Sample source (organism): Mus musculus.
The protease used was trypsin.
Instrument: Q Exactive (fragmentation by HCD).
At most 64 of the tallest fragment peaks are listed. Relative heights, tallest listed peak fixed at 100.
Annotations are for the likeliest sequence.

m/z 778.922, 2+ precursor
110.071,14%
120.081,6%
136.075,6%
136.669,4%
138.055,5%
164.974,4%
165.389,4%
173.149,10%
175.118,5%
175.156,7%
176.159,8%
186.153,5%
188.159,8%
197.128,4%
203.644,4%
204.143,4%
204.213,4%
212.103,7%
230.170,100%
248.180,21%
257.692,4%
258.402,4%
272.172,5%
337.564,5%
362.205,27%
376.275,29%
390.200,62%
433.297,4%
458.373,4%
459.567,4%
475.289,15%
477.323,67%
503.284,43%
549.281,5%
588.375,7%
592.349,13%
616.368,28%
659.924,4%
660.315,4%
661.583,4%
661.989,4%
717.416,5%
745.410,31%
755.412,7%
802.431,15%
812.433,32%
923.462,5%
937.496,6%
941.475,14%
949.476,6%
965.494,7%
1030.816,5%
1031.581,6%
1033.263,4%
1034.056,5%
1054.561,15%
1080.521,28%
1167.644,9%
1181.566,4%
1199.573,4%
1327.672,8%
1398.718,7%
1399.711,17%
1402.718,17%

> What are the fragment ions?
y1 +K(+229.16) 376.275, y2 +T 477.323, y3 +D 592.349, y4 +Y 755.412, y5 +G 812.433, y6 +E 941.475, y7 +L 1054.561, y8 +L 1167.644, b1 +(+229.16)-C(+57.02) 390.200, b2 +L 503.284, b3 +L 616.368, b4 +E 745.410, b5 +G 802.431, b6 +Y 965.494, b7 +D 1080.521, b8 +T 1181.566, y6-H2O 923.462, a1 362.205, a2 475.289, a3 588.375, a4 717.416, a6 937.496, imm. Y 136.075, cleaved tag 230.170

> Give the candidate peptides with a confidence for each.
(+229.16)-C(+57.02)LLEGYDTK(+229.16), probability 0.99